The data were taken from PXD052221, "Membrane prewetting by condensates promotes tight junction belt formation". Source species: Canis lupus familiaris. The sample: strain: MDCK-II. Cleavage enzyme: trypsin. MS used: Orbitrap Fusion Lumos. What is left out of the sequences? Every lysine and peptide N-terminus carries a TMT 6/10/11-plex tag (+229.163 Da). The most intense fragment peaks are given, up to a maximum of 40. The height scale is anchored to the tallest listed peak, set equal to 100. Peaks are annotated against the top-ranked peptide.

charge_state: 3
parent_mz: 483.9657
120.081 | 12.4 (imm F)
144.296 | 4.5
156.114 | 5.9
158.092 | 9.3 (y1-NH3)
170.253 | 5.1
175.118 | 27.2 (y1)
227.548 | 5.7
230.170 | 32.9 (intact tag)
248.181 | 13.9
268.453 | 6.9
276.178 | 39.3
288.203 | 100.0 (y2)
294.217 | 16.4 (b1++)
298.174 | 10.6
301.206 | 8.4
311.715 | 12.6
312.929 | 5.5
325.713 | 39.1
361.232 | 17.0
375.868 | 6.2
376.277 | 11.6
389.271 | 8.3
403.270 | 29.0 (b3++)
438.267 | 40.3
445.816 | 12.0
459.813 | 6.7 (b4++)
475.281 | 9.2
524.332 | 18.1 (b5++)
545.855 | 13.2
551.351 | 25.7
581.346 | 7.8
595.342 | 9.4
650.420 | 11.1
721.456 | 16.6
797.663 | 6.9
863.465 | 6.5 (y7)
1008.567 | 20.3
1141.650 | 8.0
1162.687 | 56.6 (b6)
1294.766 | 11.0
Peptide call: KAFLEDIR
Confidence: 99%
Modifications: only the fixed ones; Formula: C61[13C]8H114N14[15N]2O17; Mass error: -0.3 ppm; Intensity explained: 45%; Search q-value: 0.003; Protein: 6-phosphogluconate dehydrogenase, decarboxylating (PGD, A0A8C0NZ22); Taxon: Canis lupus